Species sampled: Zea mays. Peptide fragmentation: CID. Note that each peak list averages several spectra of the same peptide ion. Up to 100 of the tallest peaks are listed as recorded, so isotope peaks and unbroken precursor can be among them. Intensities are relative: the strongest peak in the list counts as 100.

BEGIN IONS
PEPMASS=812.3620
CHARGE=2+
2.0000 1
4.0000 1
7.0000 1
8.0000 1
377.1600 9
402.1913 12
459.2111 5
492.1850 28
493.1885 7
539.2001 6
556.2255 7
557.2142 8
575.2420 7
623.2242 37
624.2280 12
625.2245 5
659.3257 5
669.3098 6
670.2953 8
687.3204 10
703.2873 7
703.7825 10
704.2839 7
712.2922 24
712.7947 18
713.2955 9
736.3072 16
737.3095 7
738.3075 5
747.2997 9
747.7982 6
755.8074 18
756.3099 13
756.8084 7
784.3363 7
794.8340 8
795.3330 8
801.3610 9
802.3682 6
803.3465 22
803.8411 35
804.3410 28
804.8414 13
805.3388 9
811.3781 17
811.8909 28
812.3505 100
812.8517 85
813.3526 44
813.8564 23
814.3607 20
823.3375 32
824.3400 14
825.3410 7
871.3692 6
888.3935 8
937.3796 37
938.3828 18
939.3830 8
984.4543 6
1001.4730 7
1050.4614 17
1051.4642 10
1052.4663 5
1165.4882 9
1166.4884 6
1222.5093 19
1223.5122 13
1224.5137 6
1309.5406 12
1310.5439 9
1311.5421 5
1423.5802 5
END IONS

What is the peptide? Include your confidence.
LSNSGDLNSLMDDDK - 99%

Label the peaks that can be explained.
377.16 is y3, 402.19 is b4, 459.21 is b5, 492.19 is y4, 493.19 is y4 M+1, 556.23 is b6-H2O, 557.21 is b6-NH3, 623.22 is y5, 624.23 is y5 M+1, 625.22 is y5 M+2, 659.33 is a7, 669.31 is b7-H2O, 670.30 is b7-NH3, 687.32 is b7, 703.29 is y13-H2O(2+), 703.78 is y13-NH3(2+), 704.28 is y13-NH3(2+) M+1, 712.29 is y13(2+), 712.79 is y13(2+) M+1, 713.30 is y13(2+) M+2, 736.31 is y6, 737.31 is y6 M+1, 738.31 is y6 M+2, 747.30 is y14-NH3(2+), 747.80 is y14-NH3(2+) M+1, 755.81 is y14(2+), 756.31 is y14(2+) M+1, 756.81 is y14(2+) M+2, 784.34 is b8-NH3, 801.36 is b8, 802.37 is b8 M+1, 803.35 is parent-H2O(2+), 803.84 is parent-NH3(2+), 804.34 is parent-NH3(2+) M+1, 804.84 is parent-NH3(2+) M+2, 805.34 is parent-NH3(2+) M+3, 812.35 is parent(2+), 812.85 is parent(2+) M+1, 813.35 is parent(2+) M+2, 813.86 is parent(2+) M+3, 823.34 is y7, 824.34 is y7 M+1, 825.34 is y7 M+2, 871.37 is b9-NH3, 888.39 is b9, 937.38 is y8, 938.38 is y8 M+1, 939.38 is y8 M+2, 984.45 is b10-NH3, 1001.47 is b10, 1050.46 is y9, 1051.46 is y9 M+1, 1052.47 is y9 M+2, 1165.49 is y10, 1166.49 is y10 M+1, 1222.51 is y11, 1223.51 is y11 M+1, 1224.51 is y11 M+2, 1309.54 is y12, 1310.54 is y12 M+1, 1311.54 is y12 M+2, 1423.58 is y13

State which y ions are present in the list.
y3, y4, y5, y6, y7, y8, y9, y10, y11, y12, y13 and y14.

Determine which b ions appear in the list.
b4, b5, b7, b8, b9 and b10.